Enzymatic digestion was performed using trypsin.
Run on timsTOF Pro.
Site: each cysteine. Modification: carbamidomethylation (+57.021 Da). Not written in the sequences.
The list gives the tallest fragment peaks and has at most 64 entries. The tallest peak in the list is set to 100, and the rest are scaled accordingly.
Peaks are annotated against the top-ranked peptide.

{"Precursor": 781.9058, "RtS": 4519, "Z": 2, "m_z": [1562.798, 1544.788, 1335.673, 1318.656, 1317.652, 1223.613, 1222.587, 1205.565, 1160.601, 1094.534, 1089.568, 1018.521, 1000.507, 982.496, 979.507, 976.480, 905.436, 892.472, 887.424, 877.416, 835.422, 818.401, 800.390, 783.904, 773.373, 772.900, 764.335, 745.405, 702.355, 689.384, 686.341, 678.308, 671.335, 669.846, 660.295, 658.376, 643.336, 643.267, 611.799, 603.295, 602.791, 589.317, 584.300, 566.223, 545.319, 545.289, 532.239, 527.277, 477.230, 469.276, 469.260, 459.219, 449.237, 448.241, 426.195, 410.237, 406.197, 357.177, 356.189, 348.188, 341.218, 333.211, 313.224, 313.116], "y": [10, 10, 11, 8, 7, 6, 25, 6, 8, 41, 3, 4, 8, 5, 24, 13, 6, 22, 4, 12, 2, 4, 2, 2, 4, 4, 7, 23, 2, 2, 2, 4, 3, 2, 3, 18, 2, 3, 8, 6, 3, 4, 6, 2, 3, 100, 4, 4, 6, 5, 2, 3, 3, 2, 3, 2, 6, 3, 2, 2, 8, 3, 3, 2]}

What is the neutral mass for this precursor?
1561.797 Da, from (m/z − 1.00728) × 2.

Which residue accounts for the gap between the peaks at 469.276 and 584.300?
Here the gap is 115.024, a match for aspartate (D) with its residue mass of 115.027.

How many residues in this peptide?
Its length is 15 residues.

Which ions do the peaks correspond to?
333.21 → y3
448.24 → y4
545.29 → y5
658.38 → y6
745.41 → y7
892.47 → y8
979.51 → y9
1094.53 → y10
1222.59 → y11
611.80 → y11++
1335.67 → y12
341.22 → b4
469.28 → b5
584.30 → b6
671.34 → b7
818.40 → b8
905.44 → b9
1018.52 → b10
527.28 → y5-H2O
1205.57 → y11-NH3
602.79 → y11-H2O++
603.30 → y11-NH3++
1317.65 → y12-H2O
1318.66 → y12-NH3
800.39 → b8-H2O
887.42 → b9-H2O
1000.51 → b10-H2O
313.22 → a4
643.34 → a7
772.90 → parent-H2O++
1562.80 → parent
348.19 → internal FSI
357.18 → internal LQD

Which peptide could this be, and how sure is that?
GGILQDSFSIPDVSK (99%)

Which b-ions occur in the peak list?
b4, b5, b6, b7, b8, b9 and b10.

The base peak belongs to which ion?
m/z 545.289 represents y5, namely the last 5 residues (PDVSK), charge 1+.

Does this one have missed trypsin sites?
Missed cleavages: none.